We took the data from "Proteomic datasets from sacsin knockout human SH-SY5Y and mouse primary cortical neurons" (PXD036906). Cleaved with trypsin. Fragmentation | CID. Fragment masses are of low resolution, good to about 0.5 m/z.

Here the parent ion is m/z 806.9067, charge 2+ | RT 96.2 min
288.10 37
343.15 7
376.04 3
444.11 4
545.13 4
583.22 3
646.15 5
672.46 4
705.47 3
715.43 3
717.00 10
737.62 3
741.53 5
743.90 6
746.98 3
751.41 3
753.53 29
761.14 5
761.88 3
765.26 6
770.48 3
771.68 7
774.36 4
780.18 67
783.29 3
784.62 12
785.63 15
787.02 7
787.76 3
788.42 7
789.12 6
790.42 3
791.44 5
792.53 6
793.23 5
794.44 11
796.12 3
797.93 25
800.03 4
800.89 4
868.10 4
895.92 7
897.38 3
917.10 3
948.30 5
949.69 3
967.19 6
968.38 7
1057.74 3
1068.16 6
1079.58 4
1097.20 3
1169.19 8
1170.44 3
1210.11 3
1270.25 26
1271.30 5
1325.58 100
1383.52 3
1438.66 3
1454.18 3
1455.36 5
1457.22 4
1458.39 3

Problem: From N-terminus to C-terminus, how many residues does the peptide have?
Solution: Residue count: 12.

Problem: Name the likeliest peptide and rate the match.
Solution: [+229.1629]-ITTTAAC[+57.0215]MMDLR
Certainty: 0.99

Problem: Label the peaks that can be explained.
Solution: y2 288.10; y8 967.19; y9 1068.16; y10 1169.19; y11 1270.25; b1 343.15; b2 444.11; b3 545.13; b4 646.15; b5 717.00; b6 788.42; b7 948.30; b10 1325.58; b11 1438.66; parent-H2O²⁺ 797.93; y11 isotope 1271.30

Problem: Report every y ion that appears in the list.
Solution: y2, y8, y9, y10 and y11.

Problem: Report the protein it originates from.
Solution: Gamma-aminobutyric acid receptor subunit beta-1 (Gabrb1, P50571), residues 155 to 166; the same sequence is also encoded elsewhere (other genes: 2).

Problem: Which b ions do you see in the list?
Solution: b1, b2, b3, b4, b5, b6, b7, b10 and b11.

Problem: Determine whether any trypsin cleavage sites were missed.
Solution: Missed cleavages: none.